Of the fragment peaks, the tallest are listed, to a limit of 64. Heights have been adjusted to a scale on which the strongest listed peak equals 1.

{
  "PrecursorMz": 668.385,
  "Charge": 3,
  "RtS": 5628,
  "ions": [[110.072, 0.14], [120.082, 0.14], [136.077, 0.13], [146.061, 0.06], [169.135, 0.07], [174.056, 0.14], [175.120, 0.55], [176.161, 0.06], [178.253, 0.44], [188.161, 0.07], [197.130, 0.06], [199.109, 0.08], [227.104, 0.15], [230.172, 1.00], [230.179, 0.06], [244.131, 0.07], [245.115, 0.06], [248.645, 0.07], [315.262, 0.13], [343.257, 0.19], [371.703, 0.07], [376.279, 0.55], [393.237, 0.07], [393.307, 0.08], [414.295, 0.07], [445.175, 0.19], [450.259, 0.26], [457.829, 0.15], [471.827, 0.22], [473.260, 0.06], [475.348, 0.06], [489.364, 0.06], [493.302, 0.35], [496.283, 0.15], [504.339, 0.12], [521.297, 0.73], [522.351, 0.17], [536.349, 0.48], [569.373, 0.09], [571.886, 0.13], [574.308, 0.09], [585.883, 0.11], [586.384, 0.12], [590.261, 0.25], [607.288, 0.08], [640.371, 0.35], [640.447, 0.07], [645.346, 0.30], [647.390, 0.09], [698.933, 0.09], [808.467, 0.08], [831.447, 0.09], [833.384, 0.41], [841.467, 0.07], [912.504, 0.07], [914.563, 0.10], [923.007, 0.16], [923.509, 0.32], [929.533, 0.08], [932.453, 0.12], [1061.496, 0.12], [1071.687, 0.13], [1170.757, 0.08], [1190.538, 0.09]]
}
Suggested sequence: (tmt)-LK(tmt)LEEVPEW(diox)VDR (0.85)
PTMs: a TMT 6/10/11-plex tag on the N-terminus, a TMT 6/10/11-plex tag on K2 and dioxidation on W9
Elemental formula: C85[13C]8H149N19[15N]2O27
Matched intensity: 39%
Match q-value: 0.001
Protein's organism: Desulfitobacterium hafniense
Observed mass: 2002.133 Da
Residues the ladder does not order: K2-L3, P7-E8, W9-D11
Fragment annotation: 175.120 is y1, 607.288 is y4, 833.384 is y6, 932.453 is y7, 1061.496 is y8, 1190.538 is y9, 343.257 is b1, 471.827 is b4++, 1071.687 is b5, 536.349 is b5++, 1170.757 is b6, 585.883 is b6++, 698.933 is b8++, 590.261 is y4-NH3, 315.262 is a1, 445.175 is int. PEW(diox), 230.172 is cleaved tag, 586.384 is b6++ isotope

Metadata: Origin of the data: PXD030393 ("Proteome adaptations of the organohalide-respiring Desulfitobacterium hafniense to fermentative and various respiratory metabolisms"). The biological source of the sample is Desulfitobacterium hafniense DCB-2. Recorded for this sample: strain: DCB-2; material: cells; extract: OFF-Gel peptide fraction; fraction: 02. Protease used: trypsin. Peptides were fragmented with HCD and the spectra were recorded on Orbitrap Fusion Lumos.